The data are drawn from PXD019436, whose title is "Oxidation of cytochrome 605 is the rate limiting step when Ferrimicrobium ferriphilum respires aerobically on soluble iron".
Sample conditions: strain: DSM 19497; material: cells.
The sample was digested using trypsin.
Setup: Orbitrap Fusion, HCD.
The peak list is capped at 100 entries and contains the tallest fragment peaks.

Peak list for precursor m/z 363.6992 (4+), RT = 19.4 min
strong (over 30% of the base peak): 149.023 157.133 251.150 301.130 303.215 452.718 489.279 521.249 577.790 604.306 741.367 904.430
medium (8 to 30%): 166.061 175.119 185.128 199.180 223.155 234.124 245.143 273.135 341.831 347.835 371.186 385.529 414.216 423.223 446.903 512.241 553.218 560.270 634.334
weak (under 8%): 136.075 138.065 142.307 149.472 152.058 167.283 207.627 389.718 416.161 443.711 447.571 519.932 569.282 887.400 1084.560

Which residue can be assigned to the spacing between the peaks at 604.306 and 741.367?
The distance between the peaks is 137.061, which fits the residue mass of histidine (H), 137.059.

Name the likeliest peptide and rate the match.
IALLHYHDGEKR
Estimated probability: 99%
Other contenders: n/a

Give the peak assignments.
y1 (175.119) | y2 (303.215) | y4 (489.279) | y4++ (245.143) | y5 (604.306) | y6 (741.367) | y6++ (371.186) | y7 (904.430) | y7++ (452.718) | y8++ (521.249) | y8+++ (347.835) | y9++ (577.790) | y9+++ (385.529) | y10++ (634.334) | y10+++ (423.223) | y11+++ (446.903) | b2 (185.128) | y3-H2O++ (207.627) | y7-NH3 (887.400) | y7-H2O++ (443.711) | y8-H2O++ (512.241) | y9-NH3++ (569.282) | a2 (157.133) | int(LH-CO) (223.155) | int(LH) (251.150) | int(HY-CO) (273.135) | int(HY) (301.130) | int(LHY) (414.216) | int(HYHD) (553.218) | immonium Y (136.075)